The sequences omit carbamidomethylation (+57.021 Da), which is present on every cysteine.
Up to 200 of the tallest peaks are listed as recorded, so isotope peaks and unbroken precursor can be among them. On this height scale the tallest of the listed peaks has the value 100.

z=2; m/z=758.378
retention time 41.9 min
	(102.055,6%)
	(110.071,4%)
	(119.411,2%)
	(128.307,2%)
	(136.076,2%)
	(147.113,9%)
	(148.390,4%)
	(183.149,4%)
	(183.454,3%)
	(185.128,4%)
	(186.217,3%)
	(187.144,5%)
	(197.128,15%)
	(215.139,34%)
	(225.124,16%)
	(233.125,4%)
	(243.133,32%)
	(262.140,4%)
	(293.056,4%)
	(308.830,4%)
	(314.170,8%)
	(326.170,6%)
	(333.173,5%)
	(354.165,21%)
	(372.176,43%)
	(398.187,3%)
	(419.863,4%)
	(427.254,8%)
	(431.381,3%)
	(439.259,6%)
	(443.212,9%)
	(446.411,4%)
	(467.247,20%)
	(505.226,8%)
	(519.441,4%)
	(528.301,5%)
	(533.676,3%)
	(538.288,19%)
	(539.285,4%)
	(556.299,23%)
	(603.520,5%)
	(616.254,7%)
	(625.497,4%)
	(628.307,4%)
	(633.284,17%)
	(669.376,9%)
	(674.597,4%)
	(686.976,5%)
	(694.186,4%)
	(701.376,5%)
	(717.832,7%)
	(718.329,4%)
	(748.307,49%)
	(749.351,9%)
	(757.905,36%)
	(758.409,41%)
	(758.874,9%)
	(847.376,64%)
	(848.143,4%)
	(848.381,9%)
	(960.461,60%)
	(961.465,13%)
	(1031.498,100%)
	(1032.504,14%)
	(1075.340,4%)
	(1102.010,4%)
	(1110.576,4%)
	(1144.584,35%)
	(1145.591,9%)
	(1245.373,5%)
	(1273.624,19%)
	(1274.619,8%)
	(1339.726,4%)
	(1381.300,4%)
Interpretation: ELEIALVDQGDADK
Certainty: very high
Not ruled out: -
Mods: none
Chemical formula: C64H106N16O26
Calculated monoisotopic mass: 1514.7464 Da
Matched intensity: 72%
Bonds covered: 11 of 13
Measured neutral mass: 1514.741 Da
What each peak is:
1031.498  y(10)
847.376  y(8)
960.461  y(9)
748.307  y(7)
372.176  b(3)
1144.584  y(11)
215.139  a(2)
243.133  b(2)
556.299  b(5)
354.165  b(3)-H2O
467.247  b(4)-H2O
538.288  b(5)-H2O
1273.624  y(12)
633.284  y(6)
225.124  b(2)-H2O
1032.504  y(10) M+1
961.465  y(9) M+1
1145.591  y(11) M+1
147.113  y(1)
848.381  y(8) M+1
669.376  b(6)
1274.619  y(12) M+1
427.254  int. LEIA
505.226  y(5)
314.170  int. EIA
616.254  y(6)-NH3
102.055  a(1)
528.301  a(5)
333.173  y(3)
628.307  y(12)-H2O^2+
262.140  y(2)
185.128  int. IA

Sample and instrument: Fragmentation technique: HCD. Source: synthetic peptides.